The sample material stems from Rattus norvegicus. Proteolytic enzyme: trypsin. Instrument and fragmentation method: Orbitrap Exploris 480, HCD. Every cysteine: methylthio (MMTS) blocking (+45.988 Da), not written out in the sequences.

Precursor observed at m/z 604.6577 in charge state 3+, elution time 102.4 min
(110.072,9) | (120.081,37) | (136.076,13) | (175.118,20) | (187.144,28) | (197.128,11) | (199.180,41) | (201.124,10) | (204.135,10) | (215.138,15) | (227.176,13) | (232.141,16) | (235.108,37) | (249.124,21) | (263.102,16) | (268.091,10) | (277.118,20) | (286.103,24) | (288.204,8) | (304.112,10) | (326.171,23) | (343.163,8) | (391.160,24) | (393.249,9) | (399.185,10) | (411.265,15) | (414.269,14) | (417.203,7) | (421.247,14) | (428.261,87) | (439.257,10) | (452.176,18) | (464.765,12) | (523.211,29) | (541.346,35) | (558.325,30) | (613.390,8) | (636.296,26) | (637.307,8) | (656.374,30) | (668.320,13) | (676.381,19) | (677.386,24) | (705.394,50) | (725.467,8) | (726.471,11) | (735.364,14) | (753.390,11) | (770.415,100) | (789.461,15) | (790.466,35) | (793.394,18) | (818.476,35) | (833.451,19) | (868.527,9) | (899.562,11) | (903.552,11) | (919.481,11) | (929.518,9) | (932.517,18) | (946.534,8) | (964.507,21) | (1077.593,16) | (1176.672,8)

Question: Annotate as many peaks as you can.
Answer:
ion	m/z
y1	175.118
y2	232.141
y4	452.176
y5	523.211
y6	636.296
y7	735.364
y9	919.481
y15^2	793.394
b2	227.176
b9	964.507
b10	1077.593
b11	1176.672
a2	199.180
imm. H	110.072

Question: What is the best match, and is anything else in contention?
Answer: LIEALSHEAIVLAACGR
Chance of being right: 99%
Looks chimeric with: DFQLFGSPLGK (2+, m/z 604.82): y2 204.135, b2 263.102, b3 391.160, y4 414.269, y6 558.325, y7 705.394, y8 818.476, y9 946.534